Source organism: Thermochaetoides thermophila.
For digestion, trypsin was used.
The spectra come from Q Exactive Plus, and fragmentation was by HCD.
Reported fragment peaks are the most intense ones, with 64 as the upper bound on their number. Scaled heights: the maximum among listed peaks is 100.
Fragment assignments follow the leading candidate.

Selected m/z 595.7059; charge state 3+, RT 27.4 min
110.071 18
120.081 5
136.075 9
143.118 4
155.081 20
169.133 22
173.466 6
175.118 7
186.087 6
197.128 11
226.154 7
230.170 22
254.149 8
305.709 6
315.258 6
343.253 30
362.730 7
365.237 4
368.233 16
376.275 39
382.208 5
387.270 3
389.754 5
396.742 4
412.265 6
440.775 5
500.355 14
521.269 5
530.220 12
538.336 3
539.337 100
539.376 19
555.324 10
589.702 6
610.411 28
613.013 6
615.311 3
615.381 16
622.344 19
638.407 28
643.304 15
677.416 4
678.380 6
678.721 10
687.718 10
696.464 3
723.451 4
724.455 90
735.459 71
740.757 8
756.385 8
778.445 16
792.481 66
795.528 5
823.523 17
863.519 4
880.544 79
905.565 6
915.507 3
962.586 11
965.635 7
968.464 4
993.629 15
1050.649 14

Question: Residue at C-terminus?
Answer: Lysine, written K.

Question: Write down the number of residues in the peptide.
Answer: Peptide length = 13 residues.

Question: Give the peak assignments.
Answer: 376.275 -> y1, 539.337 -> y2, 638.407 -> y3, 735.459 -> y4, 368.233 -> y4^2, 792.481 -> y5, 396.742 -> y5^2, 905.565 -> y6, 962.586 -> y7, 343.253 -> b1, 539.376 -> b3, 610.411 -> b4, 724.455 -> b5, 823.523 -> b6, 880.544 -> b7, 993.629 -> b8, 1050.649 -> b9, 863.519 -> b7-17, 315.258 -> a1, 696.464 -> a5, 795.528 -> a6, 965.635 -> a8, 589.702 -> precursor-18^3, 155.081 -> internal-GP, 169.133 -> internal-PV-28, 186.087 -> internal-AN, 197.128 -> internal-PV, 254.149 -> internal-GPV, 382.208 -> internal-PVAN, 136.075 -> imm. Y, 230.170 -> whole tag

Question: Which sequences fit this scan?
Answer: {"[+229.1629]-IPVANVGIGPVYK[+229.1629]": "99%"}

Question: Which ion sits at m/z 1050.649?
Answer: The peak at m/z 1050.649 belongs to b9, i.e. the first 9 residues (IPVANVGIG), charge 1+.

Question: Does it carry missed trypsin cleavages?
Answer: Count: 0.

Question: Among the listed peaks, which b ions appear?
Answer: b1, b3, b4, b5, b6, b7, b8 and b9.

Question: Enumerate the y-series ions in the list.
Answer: y1, y2, y3, y4, y5, y6 and y7.